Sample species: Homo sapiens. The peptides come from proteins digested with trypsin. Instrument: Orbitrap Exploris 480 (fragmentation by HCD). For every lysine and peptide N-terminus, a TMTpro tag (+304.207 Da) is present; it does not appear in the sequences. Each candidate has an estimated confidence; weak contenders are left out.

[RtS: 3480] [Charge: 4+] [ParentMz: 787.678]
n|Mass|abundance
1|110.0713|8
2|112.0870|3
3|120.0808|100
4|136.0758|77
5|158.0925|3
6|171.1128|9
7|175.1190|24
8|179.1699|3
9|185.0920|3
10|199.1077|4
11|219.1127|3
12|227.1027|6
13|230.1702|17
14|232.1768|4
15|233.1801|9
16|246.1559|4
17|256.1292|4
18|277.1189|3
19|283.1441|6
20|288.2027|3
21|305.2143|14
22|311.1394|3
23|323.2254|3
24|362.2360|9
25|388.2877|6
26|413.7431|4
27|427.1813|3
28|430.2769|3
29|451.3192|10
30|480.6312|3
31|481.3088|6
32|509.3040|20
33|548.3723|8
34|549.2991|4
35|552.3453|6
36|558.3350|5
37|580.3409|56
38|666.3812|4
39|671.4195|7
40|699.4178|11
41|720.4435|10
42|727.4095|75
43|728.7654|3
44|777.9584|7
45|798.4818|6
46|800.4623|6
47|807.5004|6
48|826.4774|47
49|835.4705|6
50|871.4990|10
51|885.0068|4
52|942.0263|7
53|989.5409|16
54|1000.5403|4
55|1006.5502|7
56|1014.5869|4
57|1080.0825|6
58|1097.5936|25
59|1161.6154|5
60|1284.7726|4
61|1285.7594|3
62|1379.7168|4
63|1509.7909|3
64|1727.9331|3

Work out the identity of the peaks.
175.1190 is y1 +R, 246.1559 is y3^3 +KE, 807.5004 is y4 +A, 720.4435 is y7^2 +AKE, 480.6312 is y7^3, 777.9584 is y8^2 +D, 835.4705 is y9^2 +D, 885.0068 is y10^2 +V, 942.0263 is y11^2 +N, 1006.5502 is y12^2 +E, 1080.0825 is y13^2 +F, 1161.6154 is y14^2 +Y, 362.2360 is b1 +G, 509.3040 is b2 +F, 580.3409 is b3 +A, 727.4095 is b4 +F, 826.4774 is b5 +V, 989.5409 is b6 +Y, 158.0925 is y1-NH3, 481.3088 is a2, 552.3453 is a3, 699.4178 is a4, 798.4818 is a5, 219.1127 is int(FA), 277.1189 is int(FE), 283.1441 is int(YF-CO), 311.1394 is int(YF), 112.0870 is imm. R-NH3, 120.0808 is imm. F, 136.0758 is imm. Y, 305.2143 is whole tag

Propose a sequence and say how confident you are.
GFAFVYFENVDDAKEAKER (confidence 0.99)

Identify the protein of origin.
Transformer-2 protein homolog beta (TRA2B, P62995), residues 160 to 178.

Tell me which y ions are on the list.
y1, y3, y4, y7, y8, y9, y10, y11, y12, y13 and y14.

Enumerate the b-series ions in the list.
b1, b2, b3, b4, b5 and b6.